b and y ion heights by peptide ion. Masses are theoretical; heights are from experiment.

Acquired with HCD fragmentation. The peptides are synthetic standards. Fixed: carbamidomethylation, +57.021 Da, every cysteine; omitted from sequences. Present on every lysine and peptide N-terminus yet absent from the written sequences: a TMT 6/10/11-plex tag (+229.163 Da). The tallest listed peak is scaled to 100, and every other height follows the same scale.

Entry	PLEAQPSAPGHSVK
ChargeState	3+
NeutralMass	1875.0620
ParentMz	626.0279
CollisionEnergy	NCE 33
|| mass || intensity || label ||
|| 427.258 || 100 || y(6)^2 ||
|| 768.445 || 67 || b(5) ||
|| 562.376 || 60 || y(3) ||
|| 853.509 || 43 || y(6) ||
|| 350.221 || 34 || y(4)^2 ||
|| 1023.567 || 34 || b(8) ||
|| 376.276 || 29 || y(1) ||
|| 640.387 || 27 || b(4) ||
|| 569.350 || 26 || b(3) ||
|| 475.344 || 24 || y(2) ||
|| 554.819 || 20 || y(9)^2 ||
|| 756.457 || 15 || y(5) ||
|| 462.777 || 14 || y(7)^2 ||
|| 952.530 || 13 || b(7) ||
|| 699.435 || 12 || y(4) ||
|| 440.307 || 9 || b(2) ||
|| 657.854 || 9 || b(11)^2 ||
|| 378.732 || 8 || y(5)^2 ||
|| 1108.631 || 6 || y(9) ||
|| 701.370 || 5 || b(12)^2 ||
|| 924.546 || 5 || y(7) ||
|| 1177.641 || 4 || b(10) ||
|| 1011.578 || 2 || y(8) ||
$$$$

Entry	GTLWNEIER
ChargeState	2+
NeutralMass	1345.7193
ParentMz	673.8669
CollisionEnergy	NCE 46
|| mass || intensity || label ||
|| 175.119 || 100 || y(1) ||
|| 501.323 || 78 || b(3) ||
|| 388.239 || 65 || b(2) ||
|| 801.446 || 33 || b(5) ||
|| 687.403 || 30 || b(4) ||
|| 287.192 || 20 || b(1) ||
|| 417.246 || 19 || y(3) ||
|| 930.488 || 11 || b(6) ||
|| 304.162 || 9 || y(2) ||
|| 546.288 || 5 || y(4) ||
|| 660.331 || 5 || y(5) ||
|| 846.410 || 5 || y(6) ||
|| 959.495 || 3 || y(7) ||
$$$$

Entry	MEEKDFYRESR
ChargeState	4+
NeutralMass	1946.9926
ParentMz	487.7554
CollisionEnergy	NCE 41
|| mass || intensity || label ||
|| 546.294 || 100 || b(5)^2 ||
|| 429.217 || 81 || y(6)^2 ||
|| 262.151 || 60 || y(2) ||
|| 490.253 || 31 || b(2) ||
|| 175.119 || 30 || y(1) ||
|| 391.194 || 23 || y(3) ||
|| 361.211 || 19 || b(1) ||
|| 488.781 || 15 || b(4)^2 ||
|| 619.296 || 15 || b(3) ||
|| 547.295 || 10 || y(4) ||
|| 619.828 || 9 || b(6)^2 ||
|| 355.683 || 6 || y(5)^2 ||
|| 486.730 || 4 || y(7)^2 ||
|| 486.923 || 4 || y(9)^3 ||
|| 857.426 || 4 || y(6) ||
|| 443.909 || 3 || y(8)^3 ||
|| 519.943 || 3 || b(8)^3 ||
|| 529.937 || 3 || y(10)^3 ||
|| 710.358 || 3 || y(5) ||
|| 274.151 || 2 || y(4)^2 ||
$$$$

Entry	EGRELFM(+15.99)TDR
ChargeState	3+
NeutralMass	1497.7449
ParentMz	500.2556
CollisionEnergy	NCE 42
|| mass || intensity || label ||
|| 175.119 || 100 || y(1) ||
|| 290.146 || 22 || y(2) ||
|| 286.671 || 21 || b(3)^2 ||
|| 351.193 || 15 || b(4)^2 ||
|| 481.269 || 15 || b(6)^2 ||
|| 407.735 || 14 || b(5)^2 ||
|| 391.194 || 13 || y(3) ||
|| 359.213 || 10 || b(1) ||
|| 416.234 || 9 || b(2) ||
|| 538.229 || 2 || y(4) ||
|| 814.462 || 2 || b(5) ||
|| 554.787 || 1 || b(7)^2 ||
|| 662.824 || 1 || b(9)^2 ||
$$$$

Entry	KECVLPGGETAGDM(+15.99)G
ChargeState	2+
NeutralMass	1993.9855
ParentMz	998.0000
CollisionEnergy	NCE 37
|| mass || intensity || label ||
|| 1088.654 || 100 || b(5) ||
|| 975.570 || 89 || b(4) ||
|| 876.501 || 52 || b(3) ||
|| 223.075 || 44 || y(2) ||
|| 587.428 || 38 || b(1) ||
|| 714.900 || 33 || b(9)^2 ||
|| 716.471 || 27 || b(2) ||
|| 650.378 || 21 || b(8)^2 ||
|| 765.424 || 20 || b(10)^2 ||
|| 886.966 || 18 || b(13)^2 ||
|| 621.868 || 15 || b(7)^2 ||
|| 907.346 || 12 || y(10) ||
|| 338.102 || 11 || y(3) ||
|| 466.160 || 11 || y(5) ||
|| 395.123 || 10 || y(4) ||
|| 1428.792 || 7 || b(9) ||
|| 800.942 || 6 || b(11)^2 ||
|| 829.453 || 6 || b(12)^2 ||
|| 567.208 || 5 || y(6) ||
|| 1299.750 || 5 || b(8) ||
|| 1242.728 || 4 || b(7) ||
|| 960.484 || 2 || b(14)^2 ||
|| 1529.840 || 2 || b(10) ||
$$$$

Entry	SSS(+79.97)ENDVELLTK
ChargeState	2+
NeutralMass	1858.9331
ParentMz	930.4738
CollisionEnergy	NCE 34
|| mass || intensity || label ||
|| 376.276 || 100 || y(1) ||
|| 477.323 || 55 || y(2) ||
|| 317.202 || 34 || b(1) ||
|| 590.407 || 31 || y(3) ||
|| 703.492 || 29 || y(4) ||
|| 931.603 || 28 || y(6) ||
|| 404.234 || 15 || b(2) ||
|| 929.345 || 9 || b(6) ||
|| 1160.672 || 7 || y(8) ||
|| 1289.715 || 5 || y(9) ||
|| 1046.630 || 4 || y(7) ||
|| 1157.456 || 4 || b(8) ||
|| 1028.413 || 3 || b(7) ||
$$$$

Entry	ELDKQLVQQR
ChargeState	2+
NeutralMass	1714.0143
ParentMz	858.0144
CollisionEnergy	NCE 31
|| mass || intensity || label ||
|| 564.856 || 100 || y(7)^2 ||
|| 587.324 || 50 || b(3) ||
|| 1128.705 || 45 || y(7) ||
|| 678.912 || 32 || y(9)^2 ||
|| 175.119 || 24 || y(1) ||
|| 359.213 || 13 || b(1) ||
|| 770.959 || 12 || b(9)^2 ||
|| 1540.910 || 12 || b(9) ||
|| 431.236 || 9 || y(3) ||
|| 771.447 || 9 || y(6) ||
|| 472.297 || 8 || b(2) ||
|| 530.305 || 8 || y(4) ||
|| 706.929 || 8 || b(8)^2 ||
|| 1284.793 || 8 || b(7) ||
|| 1356.816 || 8 || y(9) ||
|| 643.389 || 7 || y(5) ||
|| 1185.724 || 7 || b(6) ||
|| 1243.732 || 7 || y(8) ||
|| 1412.851 || 7 || b(8) ||
|| 303.178 || 5 || y(2) ||
|| 622.370 || 5 || y(8)^2 ||
|| 642.900 || 5 || b(7)^2 ||
|| 944.582 || 5 || b(4) ||
|| 1072.640 || 5 || b(5) ||
$$$$

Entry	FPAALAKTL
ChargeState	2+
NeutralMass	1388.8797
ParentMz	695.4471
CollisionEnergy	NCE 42
|| mass || intensity || label ||
|| 377.239 || 100 || b(1) ||
|| 1013.656 || 33 || y(8) ||
|| 661.445 || 26 || y(4) ||
|| 616.366 || 24 || b(4) ||
|| 590.407 || 22 || y(3) ||
|| 545.328 || 15 || b(3) ||
|| 729.450 || 14 || b(5) ||
|| 774.529 || 11 || y(5) ||
|| 845.566 || 11 || y(6) ||
|| 800.487 || 8 || b(6) ||
|| 916.603 || 7 || y(7) ||
|| 474.291 || 6 || b(2) ||
|| 579.376 || 6 || b(7)^2 ||
|| 629.900 || 2 || b(8)^2 ||
|| 233.150 || 1 || y(2) ||
|| 507.331 || 1 || y(8)^2 ||
$$$$

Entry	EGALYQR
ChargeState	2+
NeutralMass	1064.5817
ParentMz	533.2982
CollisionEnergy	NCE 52
|| mass || intensity || label ||
|| 487.271 || 100 || b(3) ||
|| 175.119 || 60 || y(1) ||
|| 416.234 || 44 || b(2) ||
|| 600.355 || 27 || b(4) ||
|| 359.213 || 13 || b(1) ||
|| 707.383 || 10 || y(6) ||
|| 303.178 || 9 || y(2) ||
|| 466.241 || 5 || y(3) ||
|| 891.477 || 3 || b(6) ||
$$$$

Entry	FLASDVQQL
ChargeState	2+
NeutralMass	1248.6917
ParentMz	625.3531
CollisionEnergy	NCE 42
|| mass || intensity || label ||
|| 763.419 || 100 || b(5) ||
|| 490.323 || 27 || b(2) ||
|| 377.239 || 25 || b(1) ||
|| 561.360 || 19 || b(3) ||
|| 648.392 || 9 || b(4) ||
|| 132.102 || 8 || y(1) ||
|| 862.487 || 7 || b(6) ||
|| 260.160 || 2 || y(2) ||
|| 990.546 || 2 || b(7) ||
$$$$

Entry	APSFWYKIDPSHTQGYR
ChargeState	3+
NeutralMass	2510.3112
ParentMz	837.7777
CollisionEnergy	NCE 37
|| mass || intensity || label ||
|| 945.454 || 100 || y(8) ||
|| 783.940 || 55 || b(9)^2 ||
|| 301.207 || 39 || b(1) ||
|| 669.884 || 14 || b(7)^2 ||
|| 175.119 || 13 || y(1) ||
|| 632.361 || 9 || b(4) ||
|| 1106.063 || 7 || y(16)^2 ||
|| 485.292 || 6 || b(3) ||
|| 818.440 || 6 || b(5) ||
|| 1060.481 || 6 || y(9) ||
|| 726.426 || 5 || b(8)^2 ||
|| 395.204 || 4 || y(3) ||
|| 523.262 || 4 || y(4) ||
|| 624.310 || 4 || y(5) ||
|| 761.369 || 4 || y(6) ||
|| 765.915 || 3 || y(11)^2 ||
|| 981.503 || 3 || b(6) ||
|| 1173.565 || 3 || y(10) ||
|| 398.260 || 2 || b(2) ||
|| 473.230 || 2 || y(8)^2 ||
|| 847.447 || 2 || y(12)^2 ||
|| 848.401 || 2 || y(7) ||
|| 875.982 || 2 || b(11)^2 ||
|| 940.486 || 2 || y(13)^2 ||
|| 1169.107 || 2 || b(16)^2 ||
|| 338.182 || 1 || y(2) ||
$$$$

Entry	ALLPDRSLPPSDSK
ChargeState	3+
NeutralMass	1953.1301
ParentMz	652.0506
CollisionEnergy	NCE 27
|| mass || intensity || label ||
|| 430.240 || 100 || y(6)^2 ||
|| 746.422 || 98 || b(12)^2 ||
|| 608.348 || 94 || y(9)^2 ||
|| 463.308 || 87 || y(2) ||
|| 548.340 || 44 || b(8)^2 ||
|| 859.472 || 37 || y(6) ||
|| 714.388 || 34 || y(11)^2 ||
|| 739.455 || 29 || b(5) ||
|| 527.375 || 27 || b(3) ||
|| 448.282 || 26 || b(6)^2 ||
|| 827.472 || 24 || y(13)^2 ||
|| 301.207 || 22 || b(1) ||
|| 762.419 || 22 || y(5) ||
|| 414.291 || 16 || b(2) ||
|| 596.866 || 14 || b(9)^2 ||
|| 491.798 || 13 || b(7)^2 ||
|| 376.276 || 12 || y(1) ||
|| 770.930 || 12 || y(12)^2 ||
|| 645.393 || 7 || b(10)^2 ||
|| 1095.672 || 7 || b(8) ||
|| 381.713 || 6 || y(5)^2 ||
|| 688.909 || 4 || b(11)^2 ||
$$$$

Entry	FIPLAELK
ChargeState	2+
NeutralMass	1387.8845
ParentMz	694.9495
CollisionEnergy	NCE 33
|| mass || intensity || label ||
|| 490.323 || 100 || b(2) ||
|| 899.576 || 98 || y(6) ||
|| 377.239 || 53 || b(1) ||
|| 376.276 || 15 || y(1) ||
|| 689.440 || 11 || y(4) ||
|| 489.360 || 9 || y(2) ||
|| 700.460 || 6 || b(4) ||
|| 1012.660 || 6 || y(7) ||
|| 618.402 || 5 || y(3) ||
|| 450.292 || 4 || y(6)^2 ||
|| 771.497 || 3 || b(5) ||
|| 802.524 || 2 || y(5) ||
|| 506.834 || 1 || y(7)^2 ||
$$$$

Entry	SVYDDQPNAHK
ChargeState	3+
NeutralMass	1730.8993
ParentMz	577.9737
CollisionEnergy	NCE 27
|| mass || intensity || label ||
|| 398.237 || 100 || y(5)^2 ||
|| 809.388 || 96 || b(5) ||
|| 937.446 || 63 || b(6) ||
|| 462.267 || 58 || y(6)^2 ||
|| 513.335 || 38 || y(2) ||
|| 376.276 || 25 || y(1) ||
|| 795.467 || 24 || y(5) ||
|| 519.780 || 23 || y(7)^2 ||
|| 257.171 || 20 || y(2)^2 ||
|| 694.361 || 20 || b(4) ||
|| 292.690 || 12 || y(3)^2 ||
|| 584.372 || 12 || y(3) ||
|| 678.823 || 12 || b(10)^2 ||
|| 698.415 || 10 || y(4) ||
|| 579.334 || 9 || b(3) ||
|| 416.271 || 7 || b(2) ||
|| 708.359 || 5 || y(10)^2 ||
|| 1219.579 || 5 || b(9) ||
|| 349.711 || 4 || y(4)^2 ||
$$$$